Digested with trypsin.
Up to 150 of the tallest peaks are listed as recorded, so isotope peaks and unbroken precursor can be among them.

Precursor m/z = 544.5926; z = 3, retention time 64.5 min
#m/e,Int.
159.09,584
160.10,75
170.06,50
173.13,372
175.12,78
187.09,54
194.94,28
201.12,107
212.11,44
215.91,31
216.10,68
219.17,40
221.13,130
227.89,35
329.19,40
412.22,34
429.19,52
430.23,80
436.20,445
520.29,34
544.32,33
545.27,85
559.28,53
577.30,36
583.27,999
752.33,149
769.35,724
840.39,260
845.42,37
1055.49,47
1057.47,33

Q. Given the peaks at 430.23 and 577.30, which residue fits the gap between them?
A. A residue mass of 147.07, that of phenylalanine (F), matches the observed gap of 147.07.

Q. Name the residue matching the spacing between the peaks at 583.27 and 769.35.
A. That is a gap of 186.08, so it matches tryptophan (W) (residue mass 186.08).

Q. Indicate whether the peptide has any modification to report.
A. Yes. On the peptide: carbamidomethylation on C12.

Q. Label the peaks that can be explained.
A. 175.12 is y1 +R | 436.20 is y3 +TC[Carbamidomethyl] | 583.27 is y4 +F | 769.35 is y5 +W | 840.39 is y6 +A | 1055.49 is y8 +SQ | 201.12 is b2 +SL | 329.19 is b3 +Q | 430.23 is b4 +T | 577.30 is b5 +F | 752.33 is y5-NH3 | 412.22 is b4-H2O | 559.28 is b5-H2O | 845.42 is b8-H2O | 173.13 is a2 | 216.10 is internal-SQ | 159.09 is imm(W) | 160.10 is imm(W)+i

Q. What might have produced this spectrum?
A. SLQTFSQAWFTC[Carbamidomethyl]R
Conf.: 0.99